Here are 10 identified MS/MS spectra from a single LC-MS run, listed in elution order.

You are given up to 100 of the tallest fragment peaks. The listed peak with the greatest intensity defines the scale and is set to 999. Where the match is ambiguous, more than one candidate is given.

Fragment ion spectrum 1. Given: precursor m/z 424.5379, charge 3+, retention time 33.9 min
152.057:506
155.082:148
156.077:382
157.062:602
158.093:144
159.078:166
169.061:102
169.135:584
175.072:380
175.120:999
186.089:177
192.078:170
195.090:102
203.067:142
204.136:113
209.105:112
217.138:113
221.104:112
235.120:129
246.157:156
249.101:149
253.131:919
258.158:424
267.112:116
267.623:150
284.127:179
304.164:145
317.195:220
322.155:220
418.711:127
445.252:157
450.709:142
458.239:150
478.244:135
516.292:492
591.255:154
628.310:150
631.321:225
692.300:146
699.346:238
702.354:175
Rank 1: ANADTPADAQAAR (confidence 99%)
Peaks accounted for:
175.120,y1
516.292,y5
631.321,y6
317.195,y3
284.127,internal PAD
186.089,b2
702.354,y7
445.252,y4
246.157,y2
158.093,a2
169.061,b2-NH3

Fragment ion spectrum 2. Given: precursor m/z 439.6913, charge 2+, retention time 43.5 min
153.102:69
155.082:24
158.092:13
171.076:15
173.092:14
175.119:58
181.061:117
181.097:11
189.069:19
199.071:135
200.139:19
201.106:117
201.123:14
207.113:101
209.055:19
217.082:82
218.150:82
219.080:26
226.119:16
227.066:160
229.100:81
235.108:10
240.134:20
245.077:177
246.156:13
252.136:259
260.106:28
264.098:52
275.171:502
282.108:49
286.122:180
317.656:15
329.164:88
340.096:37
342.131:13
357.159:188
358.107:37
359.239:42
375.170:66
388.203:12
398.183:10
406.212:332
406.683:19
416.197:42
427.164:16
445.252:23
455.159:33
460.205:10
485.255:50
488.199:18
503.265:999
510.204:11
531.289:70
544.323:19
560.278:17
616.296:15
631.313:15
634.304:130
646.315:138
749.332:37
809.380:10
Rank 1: EDMPMGAK (confidence 99%)
Peaks accounted for:
503.265,y5
275.171,y3
406.212,y4
252.136,y5++
357.159,internal PMGA
286.122,internal PMG
245.077,b2
227.066,b2-H2O
634.304,y6
201.106,internal MP-CO
218.150,y2
217.082,a2
229.100,internal MP
375.170,y7++
358.107,b3-H2O
749.332,y7
455.159,b4-H2O
260.106,internal MGA
189.069,internal MG
200.139,y2-H2O
317.656,y6++
201.123,y2-NH3
388.203,y4-H2O

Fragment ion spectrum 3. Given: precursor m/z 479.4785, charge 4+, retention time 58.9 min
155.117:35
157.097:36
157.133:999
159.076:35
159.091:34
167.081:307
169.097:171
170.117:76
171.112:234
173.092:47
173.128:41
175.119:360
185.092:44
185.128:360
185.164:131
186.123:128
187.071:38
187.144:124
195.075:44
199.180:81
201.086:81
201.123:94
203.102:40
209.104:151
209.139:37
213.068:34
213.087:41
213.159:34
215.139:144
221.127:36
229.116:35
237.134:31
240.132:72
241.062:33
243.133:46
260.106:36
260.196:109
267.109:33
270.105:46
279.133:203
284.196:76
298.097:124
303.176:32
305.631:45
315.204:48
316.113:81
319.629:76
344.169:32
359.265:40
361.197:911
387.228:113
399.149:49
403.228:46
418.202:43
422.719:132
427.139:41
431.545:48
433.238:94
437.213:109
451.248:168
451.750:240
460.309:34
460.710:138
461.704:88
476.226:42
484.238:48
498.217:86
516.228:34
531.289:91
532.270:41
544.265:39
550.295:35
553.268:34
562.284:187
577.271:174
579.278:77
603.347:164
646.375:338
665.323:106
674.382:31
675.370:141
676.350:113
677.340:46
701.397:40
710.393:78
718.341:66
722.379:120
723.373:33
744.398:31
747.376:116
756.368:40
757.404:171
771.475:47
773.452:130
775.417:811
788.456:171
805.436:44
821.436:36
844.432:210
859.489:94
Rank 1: QMVC[+57.0215]HETGKPAVTDWR (confidence 99%)
Peaks accounted for:
361.197,y2
175.119,y1
844.432,y7
577.271,y4
422.719,y7++
747.376,y6
676.350,y5
319.629,b5-H2O++
476.226,y3
260.106,b2
159.091,imm W
344.169,y2-NH3
Probably mixed in: AIEGETVLK/2 at m/z 480.27, with b2 185.128, y2 260.196, y3 359.265, y4 460.309, y6 646.375, y7 775.417

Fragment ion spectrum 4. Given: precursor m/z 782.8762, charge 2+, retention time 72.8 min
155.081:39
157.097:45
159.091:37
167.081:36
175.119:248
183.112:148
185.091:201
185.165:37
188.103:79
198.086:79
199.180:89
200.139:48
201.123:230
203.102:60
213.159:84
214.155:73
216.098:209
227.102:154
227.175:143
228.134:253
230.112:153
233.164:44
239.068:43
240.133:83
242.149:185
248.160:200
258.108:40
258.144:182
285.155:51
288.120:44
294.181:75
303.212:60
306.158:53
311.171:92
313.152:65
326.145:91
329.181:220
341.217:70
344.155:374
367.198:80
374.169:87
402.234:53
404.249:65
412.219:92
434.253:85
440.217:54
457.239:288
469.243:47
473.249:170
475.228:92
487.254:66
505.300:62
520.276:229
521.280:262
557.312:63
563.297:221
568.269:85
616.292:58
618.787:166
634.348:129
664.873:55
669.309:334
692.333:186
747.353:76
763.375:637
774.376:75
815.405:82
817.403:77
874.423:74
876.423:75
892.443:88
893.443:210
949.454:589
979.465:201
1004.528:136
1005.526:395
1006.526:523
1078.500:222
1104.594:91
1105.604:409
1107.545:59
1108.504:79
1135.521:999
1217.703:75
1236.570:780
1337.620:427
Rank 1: AGVTTGEWAEEMRK (confidence 99%)
Peaks accounted for:
1135.521,y9
1236.570,y10
763.375,y6
949.454,y7
1337.620,y11
669.309,y11++
228.134,b3
201.123,internal VT
1078.500,y8
563.297,y4
329.181,b4
185.091,internal TT-H2O
692.333,y5
258.144,internal GVT
618.787,y10++
183.112,internal VT-H2O
311.171,b4-H2O
412.219,b5-H2O
475.228,y7++
568.269,y9++
434.253,y3
240.133,internal GVT-H2O
747.353,y13++
487.254,b6
303.212,y2
203.102,internal TT
616.292,b7
200.139,a3
469.243,b6-H2O
157.097,internal GV
288.120,internal TGE
159.091,imm W

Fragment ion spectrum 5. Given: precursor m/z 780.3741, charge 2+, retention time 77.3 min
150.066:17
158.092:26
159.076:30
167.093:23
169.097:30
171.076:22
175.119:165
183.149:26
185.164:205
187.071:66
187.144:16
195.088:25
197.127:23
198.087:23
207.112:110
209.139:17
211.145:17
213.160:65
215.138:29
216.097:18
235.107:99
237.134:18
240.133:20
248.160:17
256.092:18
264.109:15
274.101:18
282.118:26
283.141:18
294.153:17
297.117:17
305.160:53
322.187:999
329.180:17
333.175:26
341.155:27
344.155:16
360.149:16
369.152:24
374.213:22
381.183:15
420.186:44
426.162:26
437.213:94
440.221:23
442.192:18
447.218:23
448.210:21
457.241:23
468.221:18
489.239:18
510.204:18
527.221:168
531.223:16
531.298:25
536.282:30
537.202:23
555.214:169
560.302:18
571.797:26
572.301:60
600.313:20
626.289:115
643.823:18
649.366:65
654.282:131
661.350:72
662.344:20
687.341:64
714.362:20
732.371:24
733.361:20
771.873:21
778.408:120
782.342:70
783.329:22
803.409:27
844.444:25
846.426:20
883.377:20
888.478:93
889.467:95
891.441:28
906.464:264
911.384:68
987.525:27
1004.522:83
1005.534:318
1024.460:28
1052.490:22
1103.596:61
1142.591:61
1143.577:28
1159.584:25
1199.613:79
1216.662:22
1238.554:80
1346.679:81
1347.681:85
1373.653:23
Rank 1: GESSGHVQELVDFR (confidence 99%)
Peaks accounted for:
322.187,y2
1005.534,y8
906.464,y7
555.214,b6
527.221,a6
175.119,y1
654.282,b7
778.408,y6
626.289,a7
437.213,y3
1238.554,b12
1199.613,y10
782.342,b8
911.384,b9
187.071,b2
649.366,y5
687.341,y12++
1142.591,y9
305.160,y2-NH3
420.186,y3-NH3
159.076,a2
536.282,y4
1024.460,b10
987.525,y8-H2O
282.118,internal SGH
571.797,y9++
158.092,y1-NH3
195.088,internal GH
369.152,internal SSGH
167.093,internal GH-CO
537.202,b6-H2O
600.313,y10++
237.134,internal HV
256.092,b3-H2O
643.823,y11++
274.101,b3
294.153,internal GHV
209.139,internal HV-CO
264.109,internal SGH-H2O
Probably mixed in: LVSTGNVNITINGEK/2 at m/z 779.92, with b2 213.160, y3 333.175, y4 447.218, y5 560.302, b6 572.301, y6 661.350, y8 888.478, y13 1346.679

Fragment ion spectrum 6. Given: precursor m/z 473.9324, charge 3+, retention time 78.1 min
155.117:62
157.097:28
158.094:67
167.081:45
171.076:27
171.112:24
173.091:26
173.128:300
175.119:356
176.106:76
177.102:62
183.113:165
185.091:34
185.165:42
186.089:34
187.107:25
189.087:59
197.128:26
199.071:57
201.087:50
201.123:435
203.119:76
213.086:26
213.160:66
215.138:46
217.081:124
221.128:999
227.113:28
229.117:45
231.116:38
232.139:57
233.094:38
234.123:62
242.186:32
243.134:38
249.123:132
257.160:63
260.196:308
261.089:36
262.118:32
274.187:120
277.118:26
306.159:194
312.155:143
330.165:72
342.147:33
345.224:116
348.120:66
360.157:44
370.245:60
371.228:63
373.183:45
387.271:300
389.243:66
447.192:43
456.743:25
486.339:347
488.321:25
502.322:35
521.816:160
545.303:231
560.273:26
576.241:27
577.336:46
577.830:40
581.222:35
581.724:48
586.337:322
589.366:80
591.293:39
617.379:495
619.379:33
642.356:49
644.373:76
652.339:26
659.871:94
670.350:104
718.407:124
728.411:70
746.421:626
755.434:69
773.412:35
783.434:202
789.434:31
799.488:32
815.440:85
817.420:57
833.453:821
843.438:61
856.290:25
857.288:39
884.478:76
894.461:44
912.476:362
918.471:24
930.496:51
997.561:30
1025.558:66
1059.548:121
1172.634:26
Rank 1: TFESRPSIIEIK (confidence 99%)
Peaks accounted for:
221.128,a2
586.337,y10++
260.196,y2
521.816,y9++
249.123,b2
659.871,y11++
389.243,y3
371.228,y3-H2O
577.336,y10-H2O++
373.183,internal ESR
360.157,b3-H2O
502.322,y4
242.186,y2-H2O
799.488,y7
918.471,b8
Probably mixed in: NFGQEAEVAEIGR/3 at m/z 473.90, with y1 175.119, y2 232.139, b2 262.118, y3 345.224, y5 545.303, b5 576.241, y6 644.373, y7 773.412

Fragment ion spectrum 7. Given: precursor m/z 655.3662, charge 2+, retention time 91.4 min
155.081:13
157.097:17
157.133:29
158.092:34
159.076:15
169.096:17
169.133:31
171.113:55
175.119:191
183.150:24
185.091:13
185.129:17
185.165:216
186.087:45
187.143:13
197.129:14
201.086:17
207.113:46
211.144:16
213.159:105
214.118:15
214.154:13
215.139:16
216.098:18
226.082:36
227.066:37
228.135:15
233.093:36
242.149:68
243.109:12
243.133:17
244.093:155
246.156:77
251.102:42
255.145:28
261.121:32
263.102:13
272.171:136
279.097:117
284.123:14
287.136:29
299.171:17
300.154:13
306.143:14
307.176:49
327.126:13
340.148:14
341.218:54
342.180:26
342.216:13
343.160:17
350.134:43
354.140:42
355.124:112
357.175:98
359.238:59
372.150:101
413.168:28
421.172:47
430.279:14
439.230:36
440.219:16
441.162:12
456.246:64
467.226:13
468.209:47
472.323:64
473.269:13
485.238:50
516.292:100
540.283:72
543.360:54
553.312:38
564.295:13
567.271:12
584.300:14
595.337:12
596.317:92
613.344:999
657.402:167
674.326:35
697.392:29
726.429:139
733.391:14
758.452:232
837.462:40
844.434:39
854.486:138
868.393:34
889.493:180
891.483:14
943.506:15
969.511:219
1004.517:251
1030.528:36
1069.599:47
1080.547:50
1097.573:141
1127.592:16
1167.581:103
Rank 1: VLQDQLPPFPR (confidence 99%)
Peaks accounted for:
613.344,y5
969.511,y8
185.165,a2
175.119,y1
244.093,internal QD
1097.573,y9
726.429,y6
854.486,y7
272.171,y2
213.159,b2
372.150,internal QDQ
516.292,y4
357.175,internal LQD
596.317,y5-NH3
540.283,y9-H2O++
242.149,internal LQ
456.246,b4
341.218,b3
485.238,internal LQDQ
1080.547,y9-NH3
307.176,y5++
837.462,y7-NH3
439.230,internal PPFP
158.092,y1-NH3
697.392,b6
255.145,y2-NH3
342.180,internal PPF
183.150,internal LP-CO
216.098,internal QD-CO
211.144,internal LP
584.300,b5
214.154,internal LQ-CO
567.271,b5-NH3
Probably mixed in: AAYDMTNALLAR/2 at m/z 655.33, with y2 246.156, b3 306.143, y3 359.238, b4 421.172, y4 472.323, y5 543.360, y6 657.402, y7 758.452, y8 889.493, y9 1004.517, y10 1167.581

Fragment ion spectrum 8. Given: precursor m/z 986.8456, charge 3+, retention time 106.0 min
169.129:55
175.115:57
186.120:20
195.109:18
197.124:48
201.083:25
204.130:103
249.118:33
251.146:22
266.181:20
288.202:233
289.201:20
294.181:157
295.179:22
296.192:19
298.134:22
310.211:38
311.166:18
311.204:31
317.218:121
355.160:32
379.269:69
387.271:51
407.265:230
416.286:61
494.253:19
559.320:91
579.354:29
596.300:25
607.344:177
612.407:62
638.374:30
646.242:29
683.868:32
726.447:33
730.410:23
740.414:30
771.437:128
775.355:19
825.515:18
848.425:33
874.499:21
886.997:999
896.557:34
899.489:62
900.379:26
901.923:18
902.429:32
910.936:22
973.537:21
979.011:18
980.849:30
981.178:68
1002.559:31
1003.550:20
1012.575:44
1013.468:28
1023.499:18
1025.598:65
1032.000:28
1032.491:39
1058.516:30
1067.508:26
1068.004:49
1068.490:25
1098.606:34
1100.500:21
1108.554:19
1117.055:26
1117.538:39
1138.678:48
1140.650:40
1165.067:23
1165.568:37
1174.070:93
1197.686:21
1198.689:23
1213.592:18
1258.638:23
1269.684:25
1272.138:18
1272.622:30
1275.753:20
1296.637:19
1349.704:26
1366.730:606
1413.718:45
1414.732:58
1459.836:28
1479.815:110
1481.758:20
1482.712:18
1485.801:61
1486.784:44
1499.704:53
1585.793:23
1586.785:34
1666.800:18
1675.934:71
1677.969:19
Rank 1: EFDGNTVHLSLTANPSHLEAVNPVVLGK (confidence 99%)
Peaks accounted for:
317.218,y3
1174.070,b22++
981.178,p-NH3+++
1025.598,y10
612.407,y6
416.286,y4
1499.704,b14
1068.004,b20++ isotope
1138.678,y11
1165.568,b22-NH3++
896.557,y9
1098.606,y21++
726.447,y7
902.429,b17-NH3++
638.374,y12++
1058.516,b20-H2O++
980.849,p-H2O+++
646.242,b6-H2O
1013.468,b9
1032.000,b19++
1459.836,y14
1117.055,b21++
900.379,b8
1067.508,b20++
1198.689,y23++
1165.067,b22-H2O++
730.410,y14++
910.936,b17++
973.537,y19++
1100.500,b10
1275.753,y12
1108.554,b21-NH3++
1296.637,b12-H2O
1272.138,b24++
1213.592,b11
1023.499,b19-NH3++
825.515,y8
901.923,b17-H2O++
1666.800,b16-NH3
1482.712,b14-NH3
Probably mixed in: AEPPVLPEQIQPASLDLR/2 at m/z 987.04, with y2 288.202, b6 607.344, y7 771.437, y8 899.489, y9 1012.575, y11 1269.684, y12 1366.730, y13 1479.815, y15 1675.934

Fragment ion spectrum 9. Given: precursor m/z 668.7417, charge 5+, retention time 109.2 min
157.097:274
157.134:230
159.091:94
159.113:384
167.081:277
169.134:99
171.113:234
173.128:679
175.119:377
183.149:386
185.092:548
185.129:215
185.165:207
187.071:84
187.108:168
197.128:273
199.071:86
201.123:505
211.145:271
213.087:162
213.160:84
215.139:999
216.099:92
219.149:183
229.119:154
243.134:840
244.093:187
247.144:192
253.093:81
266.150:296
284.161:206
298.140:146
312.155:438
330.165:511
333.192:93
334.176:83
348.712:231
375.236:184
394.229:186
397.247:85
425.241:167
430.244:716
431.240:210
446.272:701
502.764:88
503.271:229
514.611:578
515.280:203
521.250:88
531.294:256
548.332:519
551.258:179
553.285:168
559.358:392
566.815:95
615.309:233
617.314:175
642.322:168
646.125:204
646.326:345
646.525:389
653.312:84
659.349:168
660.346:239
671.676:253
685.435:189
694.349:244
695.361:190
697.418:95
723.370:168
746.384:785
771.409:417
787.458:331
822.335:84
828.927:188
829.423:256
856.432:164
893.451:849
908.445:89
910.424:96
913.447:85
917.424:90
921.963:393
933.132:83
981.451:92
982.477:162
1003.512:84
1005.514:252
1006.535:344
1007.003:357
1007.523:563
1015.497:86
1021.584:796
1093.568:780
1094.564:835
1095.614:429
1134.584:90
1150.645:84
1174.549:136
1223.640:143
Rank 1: IPSVFVMTHDSIGLGEDGPTHQPVEHLAISR (confidence 90%)
Peaks accounted for:
893.451,y16++
1021.584,y9
446.272,y4
514.611,y14+++
771.409,y14++
921.963,y17++
559.358,y5
646.525,y30^5 2nd isotope
183.149,a2
175.119,y1
1007.003,y19++
646.326,y30^5 isotope
266.150,internal PSV-H2O
211.145,b2
829.423,y15++ isotope
671.676,y19+++
660.346,internal PTHQPV
348.712,y6++
284.161,internal PSV
646.125,y30^5
828.927,y15++
375.236,y3
566.815,y10-NH3++
397.247,b4
913.447,y17-NH3++
334.176,internal SVF
Probably mixed in: LESLFSQTPWK/2 at m/z 668.35, with b2 243.134, b3 330.165, y2 333.192, y3 430.244, y4 531.294, y5 659.349, y6 746.384, b9 1003.512, y8 1006.535, y9 1093.568

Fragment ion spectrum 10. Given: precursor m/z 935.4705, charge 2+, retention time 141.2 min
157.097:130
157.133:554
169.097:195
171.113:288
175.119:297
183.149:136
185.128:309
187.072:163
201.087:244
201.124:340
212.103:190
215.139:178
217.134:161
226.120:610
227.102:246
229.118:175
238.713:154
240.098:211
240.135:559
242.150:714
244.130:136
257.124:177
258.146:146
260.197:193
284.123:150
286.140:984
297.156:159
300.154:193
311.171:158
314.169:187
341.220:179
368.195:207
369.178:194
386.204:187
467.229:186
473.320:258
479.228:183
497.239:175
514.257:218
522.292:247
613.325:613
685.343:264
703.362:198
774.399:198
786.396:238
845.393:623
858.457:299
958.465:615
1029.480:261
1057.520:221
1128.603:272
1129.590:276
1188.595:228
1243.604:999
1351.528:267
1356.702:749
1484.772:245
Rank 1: GSLQQIDAVLC[+57.0215]YFDLK (confidence 99%)
Peaks accounted for:
1243.604,y10
286.140,internal DAV
1356.702,y11
845.393,y6
958.465,y7
240.135,b3-H2O
685.343,y5
522.292,y4
1484.772,y12
1057.520,y8
514.257,b5
368.195,b4-H2O
369.178,b4-NH3
300.154,internal IDA
260.197,y2
386.204,b4
497.239,b5-NH3
258.146,b3

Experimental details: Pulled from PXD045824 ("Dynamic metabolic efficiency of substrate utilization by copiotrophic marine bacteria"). Species listed for the study: Alteromonas macleodii and Ruegeria pomeroyi DSS-3. Sample conditions: strain: DSS-3; material: cells; medium: acetate. The digestion used trypsin. The measurements were made on Orbitrap Fusion.